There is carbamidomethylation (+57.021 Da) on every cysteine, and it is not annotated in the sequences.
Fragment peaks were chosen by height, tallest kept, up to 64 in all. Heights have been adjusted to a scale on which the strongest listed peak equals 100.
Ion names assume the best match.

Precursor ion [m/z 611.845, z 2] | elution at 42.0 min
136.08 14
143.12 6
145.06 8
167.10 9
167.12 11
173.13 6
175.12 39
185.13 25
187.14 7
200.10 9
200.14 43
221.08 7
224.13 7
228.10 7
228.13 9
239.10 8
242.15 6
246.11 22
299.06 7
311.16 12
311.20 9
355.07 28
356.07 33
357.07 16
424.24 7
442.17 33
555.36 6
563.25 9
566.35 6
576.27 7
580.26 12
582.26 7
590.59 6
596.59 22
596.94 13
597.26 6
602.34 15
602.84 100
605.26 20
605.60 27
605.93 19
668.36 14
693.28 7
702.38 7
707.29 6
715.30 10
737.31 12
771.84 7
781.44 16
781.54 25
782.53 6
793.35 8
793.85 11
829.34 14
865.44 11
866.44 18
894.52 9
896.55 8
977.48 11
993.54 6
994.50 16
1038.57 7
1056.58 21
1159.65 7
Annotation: 185.13: y1, 242.15: y2, 555.36: y5, 781.54: y7, 896.55: y8, 1056.58: y9, 442.17: b3, 668.36: b5, 781.44: b6, 894.52: b7, 1038.57: b9, 167.12: y1-H2O, 424.24: y4-H2O, 602.84: parent-H2O++, 782.53: y7 isotope
Proposed peptides:
  R(+10)CDIIIISGR(+10) [high]
Modifications: a heavy SILAC label on R1 and a heavy SILAC label on R10; Monoisotopic mass: 1221.6767 Da; Intensity explained: 32%; Cleavages seen: 8 of 9; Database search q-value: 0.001; Observed mass: 1221.675 Da; Order not fixed by the main ion series: none

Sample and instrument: Material from Homo sapiens was analysed. Conditions of this sample: material: kidney cells; treatment: proteasome inhibitor MG132; dose: 1 mM; time: 16 hours; medium: SILAC DMEM with 10% dialyzed fetal bovine serum; extract: K-ε-GG ubiquitin remnant peptide enrichment; method: SILAC (heavy Arg10/Lys6 vs light), Orbitrap Elite; silac mix: ASB11 overexpression (heavy) vs empty vector (light). The proteins had been digested by trypsin. Fragmentation type: HCD.